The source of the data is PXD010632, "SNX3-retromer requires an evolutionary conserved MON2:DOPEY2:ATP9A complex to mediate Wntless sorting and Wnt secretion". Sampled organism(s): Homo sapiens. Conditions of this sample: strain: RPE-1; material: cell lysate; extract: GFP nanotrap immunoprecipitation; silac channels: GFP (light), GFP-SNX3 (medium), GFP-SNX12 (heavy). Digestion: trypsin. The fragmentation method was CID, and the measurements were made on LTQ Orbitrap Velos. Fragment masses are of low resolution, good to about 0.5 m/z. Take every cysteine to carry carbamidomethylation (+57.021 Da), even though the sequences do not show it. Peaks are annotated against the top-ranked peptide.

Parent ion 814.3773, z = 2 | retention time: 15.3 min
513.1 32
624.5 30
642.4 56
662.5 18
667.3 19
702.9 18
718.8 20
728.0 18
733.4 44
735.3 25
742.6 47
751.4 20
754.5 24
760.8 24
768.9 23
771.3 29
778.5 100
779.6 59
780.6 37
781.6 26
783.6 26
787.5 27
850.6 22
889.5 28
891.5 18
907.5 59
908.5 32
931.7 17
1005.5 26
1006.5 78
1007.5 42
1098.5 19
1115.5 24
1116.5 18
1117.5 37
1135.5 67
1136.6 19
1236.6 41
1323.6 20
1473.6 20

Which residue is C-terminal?
The residue is lysine (K).

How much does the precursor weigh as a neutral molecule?
1626.740 Da, from (m/z − 1.00728) × 2.

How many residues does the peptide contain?
14 amino acid residues.

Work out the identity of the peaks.
513.1	y4+
642.4	y5+ +E
778.5	y6+ +K[Label:13C(6)15N(2)]
907.5	y7+ +E
1006.5	y8+ +V
1135.5	y9+ +E
1236.6	y10+ +T
1323.6	y11+ +S
662.5	y11++
742.6	y12++ +C
1115.5	b10+
1473.6	b13+ +TQE
889.5	y7-H2O+
1098.5	b10-NH3+
779.6	y6+ iso1
908.5	y7+ iso1
1007.5	y8+ iso1
1116.5	b10+ iso1
1136.6	y9+ iso1

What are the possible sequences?
GSCSTEVEK[Label:13C(6)15N(2)]ETQEK[Label:13C(6)15N(2)]
Confidence: 0.99